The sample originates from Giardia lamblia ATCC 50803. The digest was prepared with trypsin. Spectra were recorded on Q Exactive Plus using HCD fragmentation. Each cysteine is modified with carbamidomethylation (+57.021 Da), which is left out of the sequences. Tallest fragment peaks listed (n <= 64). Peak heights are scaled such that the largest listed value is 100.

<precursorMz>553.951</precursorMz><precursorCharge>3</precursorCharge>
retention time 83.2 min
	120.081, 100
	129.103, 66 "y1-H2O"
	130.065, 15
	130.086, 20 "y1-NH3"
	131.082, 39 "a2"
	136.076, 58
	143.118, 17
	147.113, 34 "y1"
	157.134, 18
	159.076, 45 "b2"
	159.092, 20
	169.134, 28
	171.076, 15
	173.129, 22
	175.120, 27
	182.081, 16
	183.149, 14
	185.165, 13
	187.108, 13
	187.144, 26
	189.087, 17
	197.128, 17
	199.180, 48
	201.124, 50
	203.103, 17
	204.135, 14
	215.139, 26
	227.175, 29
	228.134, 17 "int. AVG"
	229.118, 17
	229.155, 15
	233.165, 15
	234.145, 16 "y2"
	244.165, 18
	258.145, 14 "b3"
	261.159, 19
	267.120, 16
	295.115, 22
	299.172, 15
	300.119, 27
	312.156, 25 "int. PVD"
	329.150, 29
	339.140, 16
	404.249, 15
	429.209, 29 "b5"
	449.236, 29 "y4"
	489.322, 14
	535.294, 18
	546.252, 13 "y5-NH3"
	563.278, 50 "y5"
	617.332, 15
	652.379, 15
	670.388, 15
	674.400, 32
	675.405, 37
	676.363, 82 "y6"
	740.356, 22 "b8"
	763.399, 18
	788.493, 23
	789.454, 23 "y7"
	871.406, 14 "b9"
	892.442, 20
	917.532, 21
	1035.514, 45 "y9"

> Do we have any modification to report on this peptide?
Modifications to report: none.

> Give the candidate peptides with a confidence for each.
SAVGNPVDMILNSQSK (confidence 99%)

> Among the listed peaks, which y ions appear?
y1, y2, y4, y5, y6, y7 and y9.

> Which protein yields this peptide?
Heat shock protein 70 (GL50803_0017432, A8BD15, Giardia intestinalis), residues 33 to 48.

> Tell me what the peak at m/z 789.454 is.
The peak at m/z 789.454 comes from y7, that is, the last 7 residues (ILNSQSK), charge 1+.